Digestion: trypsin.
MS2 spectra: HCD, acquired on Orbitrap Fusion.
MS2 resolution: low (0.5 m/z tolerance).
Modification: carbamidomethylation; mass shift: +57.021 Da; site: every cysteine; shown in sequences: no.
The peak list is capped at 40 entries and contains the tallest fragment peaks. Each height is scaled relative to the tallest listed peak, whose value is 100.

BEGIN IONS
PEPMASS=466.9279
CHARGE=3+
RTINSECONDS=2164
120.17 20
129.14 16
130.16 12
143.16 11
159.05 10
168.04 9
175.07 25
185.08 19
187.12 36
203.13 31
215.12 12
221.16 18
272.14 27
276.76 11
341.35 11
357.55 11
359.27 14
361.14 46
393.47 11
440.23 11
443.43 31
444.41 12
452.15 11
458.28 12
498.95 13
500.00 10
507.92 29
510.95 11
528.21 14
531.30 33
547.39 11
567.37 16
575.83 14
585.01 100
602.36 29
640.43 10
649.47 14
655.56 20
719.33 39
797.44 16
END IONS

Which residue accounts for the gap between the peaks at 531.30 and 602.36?
Measured gap 71.06 versus residue mass 71.04: a match to alanine (A).

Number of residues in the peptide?
13 residues long.

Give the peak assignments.
* 175.07 = y1
* 203.13 = a2
* 361.14 = y3
* 510.95 = b10-H2O++
* 528.21 = y10++
* 531.30 = y5
* 575.83 = y11-H2O++
* 585.01 = y11++
* 602.36 = y6
* 649.47 = y12++
* 797.44 = b7

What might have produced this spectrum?
#1 TEIRAPEAGIVSR (confidence 0.99)

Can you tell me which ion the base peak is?
The ion observed at m/z 585.01 is y11++. It represents the last 11 residues (IRAPEAGIVSR), charge 2+.

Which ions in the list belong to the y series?
y1, y3, y5, y6, y10, y11 and y12.

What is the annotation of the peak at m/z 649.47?
The m/z 649.47 peak is y12++, meaning the last 12 residues (EIRAPEAGIVSR), charge 2+.